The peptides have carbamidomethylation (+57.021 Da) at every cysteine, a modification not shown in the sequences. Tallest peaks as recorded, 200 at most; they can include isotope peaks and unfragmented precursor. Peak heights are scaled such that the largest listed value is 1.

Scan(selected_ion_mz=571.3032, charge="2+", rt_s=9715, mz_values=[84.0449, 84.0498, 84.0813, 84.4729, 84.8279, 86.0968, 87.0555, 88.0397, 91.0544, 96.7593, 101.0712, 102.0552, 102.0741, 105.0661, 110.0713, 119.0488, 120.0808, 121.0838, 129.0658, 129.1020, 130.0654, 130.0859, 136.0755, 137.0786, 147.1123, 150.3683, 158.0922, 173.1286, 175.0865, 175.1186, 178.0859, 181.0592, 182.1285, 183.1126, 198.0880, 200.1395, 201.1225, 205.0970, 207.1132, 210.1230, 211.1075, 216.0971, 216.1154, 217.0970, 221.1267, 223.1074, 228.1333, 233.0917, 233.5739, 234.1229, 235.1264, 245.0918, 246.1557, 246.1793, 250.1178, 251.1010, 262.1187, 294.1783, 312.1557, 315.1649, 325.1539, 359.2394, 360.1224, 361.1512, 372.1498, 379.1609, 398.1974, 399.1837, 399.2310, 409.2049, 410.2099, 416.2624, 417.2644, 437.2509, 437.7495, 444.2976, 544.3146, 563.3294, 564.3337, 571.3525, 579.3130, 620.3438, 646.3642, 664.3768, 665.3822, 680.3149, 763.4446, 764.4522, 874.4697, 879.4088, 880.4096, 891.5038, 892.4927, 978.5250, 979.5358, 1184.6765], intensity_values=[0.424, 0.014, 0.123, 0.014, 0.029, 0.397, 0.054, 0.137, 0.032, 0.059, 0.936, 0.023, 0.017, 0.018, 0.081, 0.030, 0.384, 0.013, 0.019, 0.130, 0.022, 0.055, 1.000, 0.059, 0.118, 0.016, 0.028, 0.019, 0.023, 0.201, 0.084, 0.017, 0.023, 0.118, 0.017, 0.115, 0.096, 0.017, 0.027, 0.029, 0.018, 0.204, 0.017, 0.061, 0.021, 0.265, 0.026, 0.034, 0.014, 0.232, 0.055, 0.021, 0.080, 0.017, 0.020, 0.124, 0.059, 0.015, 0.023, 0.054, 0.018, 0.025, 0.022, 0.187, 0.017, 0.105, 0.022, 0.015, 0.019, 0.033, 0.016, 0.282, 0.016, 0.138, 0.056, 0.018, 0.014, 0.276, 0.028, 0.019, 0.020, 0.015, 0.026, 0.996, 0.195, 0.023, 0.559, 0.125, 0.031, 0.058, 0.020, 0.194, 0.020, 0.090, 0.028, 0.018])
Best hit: YSQVTFGLAR, probability 99%
PTMs: none
Molecular formula: C52H80N14O15
Theoretical neutral mass: 1140.5928 Da
Precursor mass error: -0.8 ppm
Share of listed intensity explained: 78%
Bond coverage: 8 of 9
Fragment ions: y1 175.1186, y2 246.1557, y3 359.2394, y4 416.2624, y5 563.3294, y6 664.3768, y7 763.4446, y8 891.5038, b2 251.1010, b3 379.1609, y1-17 158.0922, y4-17 399.2310, y6-18 646.3642, y8-17 874.4697, y8-18^2 437.2509, b2-18 233.0917, b3-18 361.1512, a2 223.1074, int. VT-28 173.1286, int. VT-18 183.1126, int. SQ-18 198.0880, int. QV-28 200.1395, int. VT 201.1225, int. FG 205.0970, int. SQ 216.0971, int. QV 228.1333, int. SQV 315.1649, imm. Q-17 84.0449, imm. L/I 86.0968, imm. Q 101.0712, imm. F 120.0808, imm. Y 136.0755, imm. Q 13C 102.0741, imm. F 13C 121.0838, imm. Y 13C 137.0786, y4 13C 417.2644, y8-18^2 13C 437.7495, y5 13C 564.3337, y6 13C 665.3822, y7 13C 764.4522

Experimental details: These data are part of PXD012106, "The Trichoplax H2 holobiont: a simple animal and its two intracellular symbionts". Sampled organism(s): Trichoplax sp. H2. The digestion used trypsin. Which instrument and fragmentation? Q Exactive and HCD.